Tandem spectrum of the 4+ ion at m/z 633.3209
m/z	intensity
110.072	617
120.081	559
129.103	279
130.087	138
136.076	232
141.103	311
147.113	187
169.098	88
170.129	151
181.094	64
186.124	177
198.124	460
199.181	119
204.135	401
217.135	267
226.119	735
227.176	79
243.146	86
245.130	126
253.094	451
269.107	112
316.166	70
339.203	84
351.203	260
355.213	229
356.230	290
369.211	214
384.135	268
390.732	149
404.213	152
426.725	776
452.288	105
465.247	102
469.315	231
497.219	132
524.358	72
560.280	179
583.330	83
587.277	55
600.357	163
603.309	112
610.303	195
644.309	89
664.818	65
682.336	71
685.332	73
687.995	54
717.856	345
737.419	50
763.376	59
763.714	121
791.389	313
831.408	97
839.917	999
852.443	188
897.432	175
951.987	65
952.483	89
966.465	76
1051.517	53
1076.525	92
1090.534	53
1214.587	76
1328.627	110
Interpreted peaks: y1 +K 147.113, y2 +G 204.135, y3 +F 351.203, y4 +N 465.247, y6 +GY 685.332, y9 +PFF 1076.525, y11^2 +MR 682.336, y12^2 +A 717.856, y13^2 +F 791.389, y14^2 +P 839.917, y14^3 560.280, y15^2 +D 897.432, y16^3 +H 644.309, y17^3 +M 687.995, y19^3 +II 763.376, b2 +[Carbamidomethyl]-GK 243.146, b3 +I 356.230, b4 +I 469.315, b5 +M 600.357, b6 +H 737.419, b6^2 369.211, b7 +D 852.443, b7^2 426.725, b16^2 951.987, b18^2 +YN 1090.534, y1-H2O 129.103, y1-NH3 130.087, y2-H2O 186.124, y14-NH3^2 831.408, b2-NH3 226.119, b3-NH3 339.203, b4-NH3 452.288, b5-NH3 583.330, internal-II-CO 199.181, internal-PF-CO 217.135, internal-II 227.176, internal-PF 245.130, internal-HD 253.094, internal-MH 269.107, internal-PFA 316.166, internal-MHD 384.135, internal-IMHD 497.219, internal-PFAMR 603.309, imm H 110.072, imm F 120.081, imm Y 136.076, y19^3 iso1 763.714, b16^2 iso1 952.483
Assignment: [Carbamidomethyl]-GKIIMHDPFAMRPFFGYNFGK
Conf.: 0.45
Alternative assignments: GK[Carbamidomethyl]IIMHDPFAMRPFFGYNFGK (prob. 0.30); none of these (prob. 0.25)
The fragments leave the site open.
Neutral mass: 2529.254 Da

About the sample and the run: Species of origin: Homo sapiens. Cleaved with trypsin. The mass spectrometer used was Q Exactive, with HCD as the fragmentation method.